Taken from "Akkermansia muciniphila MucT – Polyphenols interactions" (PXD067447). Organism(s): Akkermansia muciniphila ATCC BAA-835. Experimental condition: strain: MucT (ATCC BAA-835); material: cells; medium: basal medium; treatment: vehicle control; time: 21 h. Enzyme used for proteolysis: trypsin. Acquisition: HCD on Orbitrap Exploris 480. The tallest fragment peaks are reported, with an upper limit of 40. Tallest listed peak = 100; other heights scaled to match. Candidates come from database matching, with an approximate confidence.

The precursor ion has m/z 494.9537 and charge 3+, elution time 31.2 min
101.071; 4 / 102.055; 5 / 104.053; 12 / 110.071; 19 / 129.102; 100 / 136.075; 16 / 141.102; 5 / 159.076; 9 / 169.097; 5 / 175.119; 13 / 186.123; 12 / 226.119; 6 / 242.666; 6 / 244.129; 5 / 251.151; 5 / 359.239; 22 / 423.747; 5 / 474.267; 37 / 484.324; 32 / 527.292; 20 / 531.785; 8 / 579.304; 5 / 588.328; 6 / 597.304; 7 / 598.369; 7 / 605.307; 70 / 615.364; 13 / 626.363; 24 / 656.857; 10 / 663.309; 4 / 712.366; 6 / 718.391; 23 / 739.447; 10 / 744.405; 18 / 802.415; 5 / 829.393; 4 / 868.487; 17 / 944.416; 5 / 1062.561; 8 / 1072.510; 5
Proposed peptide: RLGAEVLEMPVIR
How sure: very strong, 99%
Modified residues: none | Formula: C65H115N19O18S | Calculated mass: 1481.8388 Da | Explained intensity: 30% | Bond coverage: 6 of 12 | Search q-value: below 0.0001 | Protein: uroporphyrinogen-III C-methyltransferase (Amuc_0896, B2UQJ4) | Organism: Akkermansia muciniphila | Stretches of unproven order: R1-E5, P10-I12
Fragment annotation:
102.06  imm. E
104.05  imm. M
175.12  y1
242.67  y4++
484.32  y4
527.29  b5
598.37  a6
615.36  y5
626.36  b6
739.45  b7
744.41  y6
868.49  b8
Looks chimeric with: GKDAYQHLTDKIMDAIR/4 at m/z 494.51, with b2 186.12, y3 359.24, y4 474.27, y5 605.31, b6 663.31, y6 718.39, y9 1062.56